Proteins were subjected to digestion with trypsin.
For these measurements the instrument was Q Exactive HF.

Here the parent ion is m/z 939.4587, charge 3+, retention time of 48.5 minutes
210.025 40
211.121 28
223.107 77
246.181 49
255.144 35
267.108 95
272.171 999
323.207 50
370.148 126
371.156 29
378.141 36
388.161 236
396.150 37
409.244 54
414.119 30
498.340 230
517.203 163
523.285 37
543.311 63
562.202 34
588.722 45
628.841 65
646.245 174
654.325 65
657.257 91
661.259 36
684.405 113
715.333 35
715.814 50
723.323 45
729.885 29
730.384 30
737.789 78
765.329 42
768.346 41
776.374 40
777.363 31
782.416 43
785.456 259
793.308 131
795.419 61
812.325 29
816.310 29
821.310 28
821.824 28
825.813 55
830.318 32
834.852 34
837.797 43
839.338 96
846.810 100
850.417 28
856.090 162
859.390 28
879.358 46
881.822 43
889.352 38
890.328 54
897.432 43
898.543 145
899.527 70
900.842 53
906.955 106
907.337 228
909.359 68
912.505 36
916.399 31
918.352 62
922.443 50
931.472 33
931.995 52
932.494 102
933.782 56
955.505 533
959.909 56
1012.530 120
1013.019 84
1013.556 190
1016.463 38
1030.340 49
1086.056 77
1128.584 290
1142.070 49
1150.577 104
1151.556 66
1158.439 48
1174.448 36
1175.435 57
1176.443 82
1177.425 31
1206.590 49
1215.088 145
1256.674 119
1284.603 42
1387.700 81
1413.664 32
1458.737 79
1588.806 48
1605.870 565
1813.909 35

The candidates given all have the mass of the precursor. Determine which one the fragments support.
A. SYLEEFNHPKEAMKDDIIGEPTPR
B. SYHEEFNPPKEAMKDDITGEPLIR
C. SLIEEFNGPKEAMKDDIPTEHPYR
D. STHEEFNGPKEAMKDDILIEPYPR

B fits best.

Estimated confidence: 0.99
Peak assignments: 498.340 y4, 684.405 y6, 785.456 y7, 898.543 y8, 1013.556 y9, 1128.584 y10, 1256.674 y11, 628.841 y11^2, 1387.700 y12, 1458.737 y13, 729.885 y13^2, 955.505 y17^2, 1012.530 y18^2, 1086.056 y19^2, 1150.577 y20^2, 1215.088 y21^2, 856.090 y22^3, 388.161 b3, 517.203 b4, 646.245 b5, 793.308 b6, 715.333 b12^2, 959.909 b16^2, 1016.463 b17^2, 1142.070 y20-NH3^2, 1206.590 y21-NH3^2, 370.148 b3-H2O, 889.352 b7-H2O, 890.328 b7-NH3, 223.107 a2, 933.782 precursor-NH3^3, 267.108 internal-HE, 323.207 internal-PPK, 378.141 internal-HEE-H2O, 396.150 internal-HEE, 523.285 internal-PPKEA, 654.325 internal-PPKEAM, 730.384 y13^2+i